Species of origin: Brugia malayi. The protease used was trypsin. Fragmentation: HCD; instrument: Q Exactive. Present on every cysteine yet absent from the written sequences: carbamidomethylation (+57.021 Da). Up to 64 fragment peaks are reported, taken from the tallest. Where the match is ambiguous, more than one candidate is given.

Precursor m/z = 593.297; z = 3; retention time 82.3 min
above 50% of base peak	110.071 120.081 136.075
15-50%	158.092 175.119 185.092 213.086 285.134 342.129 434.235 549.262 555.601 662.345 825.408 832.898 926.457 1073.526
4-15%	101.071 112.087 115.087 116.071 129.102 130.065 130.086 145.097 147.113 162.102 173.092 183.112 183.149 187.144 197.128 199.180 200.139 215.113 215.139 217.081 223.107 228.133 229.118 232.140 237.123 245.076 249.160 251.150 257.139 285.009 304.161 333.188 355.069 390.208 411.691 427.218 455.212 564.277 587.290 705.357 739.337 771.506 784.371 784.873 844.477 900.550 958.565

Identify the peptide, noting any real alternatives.
LPDELHFTYLDTTGR
Estimated probability: 0.99

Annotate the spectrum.
imm H = 110.071, imm R-NH3 = 112.087, imm F = 120.081, imm Y = 136.075, y1-NH3 = 158.092, y1 = 175.119, a2 = 183.149, internal PD-CO = 185.092, internal PD = 213.086, y2-NH3 = 215.113, internal DT = 217.081, internal LD = 229.118, y2 = 232.140, internal DE = 245.076, internal LH = 251.150, internal HF-CO = 257.139, internal HF = 285.134, y3 = 333.188, internal PDE = 342.129, a4 = 427.218, y4 = 434.235, b4 = 455.212, y5 = 549.262, y14³⁺ = 555.601, p-H2O³⁺ = 587.290, y6 = 662.345, b6 = 705.357, internal PDELHF = 739.337, y13²⁺ = 784.371, y13²⁺ iso1 = 784.873, y7 = 825.408, y14²⁺ = 832.898, y8 = 926.457, y9 = 1073.526